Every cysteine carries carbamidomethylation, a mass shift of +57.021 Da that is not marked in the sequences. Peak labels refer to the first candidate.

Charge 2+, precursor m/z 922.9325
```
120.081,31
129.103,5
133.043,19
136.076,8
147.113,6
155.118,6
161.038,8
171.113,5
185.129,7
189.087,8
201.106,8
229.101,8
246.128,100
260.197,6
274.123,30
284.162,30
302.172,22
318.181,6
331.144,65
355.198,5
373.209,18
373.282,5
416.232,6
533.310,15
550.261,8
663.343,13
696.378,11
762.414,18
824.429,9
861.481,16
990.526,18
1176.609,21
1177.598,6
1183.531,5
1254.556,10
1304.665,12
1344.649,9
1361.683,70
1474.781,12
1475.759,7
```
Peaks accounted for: 147.11 -> y1+ | 260.20 -> y2+ | 373.28 -> y3+ | 533.31 -> y4+ | 696.38 -> y5+ | 824.43 -> y7+ | 1183.53 -> y10+ | 1254.56 -> y11+ | 274.12 -> b2+ | 331.14 -> b3+ | 129.10 -> y1-H2O+ | 133.04 -> a1+ | 246.13 -> a2+ | 171.11 -> IG internal | 318.18 -> GLF internal | 120.08 -> Imm-F | 136.08 -> Imm-Y
Putative peptide: CIGLFADEDGAYCLLK
Chance of being right: 99%
Mods: only the fixed ones
Theoretical neutral mass: 1843.8485 Da
Mass error: +1.1 ppm
Share of listed intensity explained: 50%
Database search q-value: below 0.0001
Precursor neutral mass: 1843.850 Da
Order taken from the database: C1-I2, L4-F5, D7-D9, G10-A11

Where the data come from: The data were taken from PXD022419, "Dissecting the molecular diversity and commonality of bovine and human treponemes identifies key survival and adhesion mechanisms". Sample details: material: cell pellet. The digesting enzyme was trypsin. Mass spectrometer used: Q Exactive.